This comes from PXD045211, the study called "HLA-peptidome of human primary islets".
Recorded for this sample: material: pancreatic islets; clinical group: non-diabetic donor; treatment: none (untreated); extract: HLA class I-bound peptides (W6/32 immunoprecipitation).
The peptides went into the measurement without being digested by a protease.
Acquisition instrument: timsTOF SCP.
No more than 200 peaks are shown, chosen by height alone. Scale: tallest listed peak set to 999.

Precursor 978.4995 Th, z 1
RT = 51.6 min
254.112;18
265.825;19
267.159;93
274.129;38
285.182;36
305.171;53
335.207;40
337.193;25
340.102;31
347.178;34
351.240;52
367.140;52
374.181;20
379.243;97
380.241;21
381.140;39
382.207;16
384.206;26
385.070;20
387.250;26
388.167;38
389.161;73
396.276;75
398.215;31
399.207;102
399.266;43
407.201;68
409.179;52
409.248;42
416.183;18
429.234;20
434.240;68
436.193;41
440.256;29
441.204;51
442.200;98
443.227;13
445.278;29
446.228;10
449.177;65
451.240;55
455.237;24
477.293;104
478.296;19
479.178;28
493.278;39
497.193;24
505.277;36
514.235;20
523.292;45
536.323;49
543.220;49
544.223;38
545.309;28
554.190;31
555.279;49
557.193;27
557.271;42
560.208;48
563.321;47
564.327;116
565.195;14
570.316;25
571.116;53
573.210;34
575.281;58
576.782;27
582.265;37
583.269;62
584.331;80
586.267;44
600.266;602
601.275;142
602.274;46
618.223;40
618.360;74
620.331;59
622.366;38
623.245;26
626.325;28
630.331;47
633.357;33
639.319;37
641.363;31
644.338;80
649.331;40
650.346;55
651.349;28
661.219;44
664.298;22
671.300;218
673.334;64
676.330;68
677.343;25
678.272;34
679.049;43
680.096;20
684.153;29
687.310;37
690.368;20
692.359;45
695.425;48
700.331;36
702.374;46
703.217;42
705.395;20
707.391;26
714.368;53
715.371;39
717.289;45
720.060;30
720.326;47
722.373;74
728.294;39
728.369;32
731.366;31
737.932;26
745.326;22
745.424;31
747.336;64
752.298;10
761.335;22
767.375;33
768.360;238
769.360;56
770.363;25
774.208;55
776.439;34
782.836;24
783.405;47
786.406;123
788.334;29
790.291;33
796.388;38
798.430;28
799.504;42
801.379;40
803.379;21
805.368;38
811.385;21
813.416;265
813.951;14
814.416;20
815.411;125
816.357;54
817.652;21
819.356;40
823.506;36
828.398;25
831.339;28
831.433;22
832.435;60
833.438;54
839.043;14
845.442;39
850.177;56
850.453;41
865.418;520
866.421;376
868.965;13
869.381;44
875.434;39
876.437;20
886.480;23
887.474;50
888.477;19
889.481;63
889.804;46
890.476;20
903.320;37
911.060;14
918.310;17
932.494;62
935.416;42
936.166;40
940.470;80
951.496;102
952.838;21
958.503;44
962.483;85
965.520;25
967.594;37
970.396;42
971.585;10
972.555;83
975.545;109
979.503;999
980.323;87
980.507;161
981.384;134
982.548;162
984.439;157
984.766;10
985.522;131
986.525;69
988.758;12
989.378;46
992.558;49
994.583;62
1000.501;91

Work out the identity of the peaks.
a4 (351.240), b4 (379.243), b4 iso1 (380.241), y3 (416.183), b6-H2O (545.309), b6 (563.321), y5-H2O (582.265), y5 (600.266), y5 iso1 (601.275), y5 iso2 (602.274), a7 (622.366), b7 (650.346), b7 iso1 (651.349), y6 (671.300), y7 (768.360), y7 iso1 (769.360), y7 iso2 (770.363), b8 (813.416), b8 iso1 (814.416), y8 (865.418), y8 iso1 (866.421)

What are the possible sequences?
LPPAPSSYF
Chance of being right: 0.99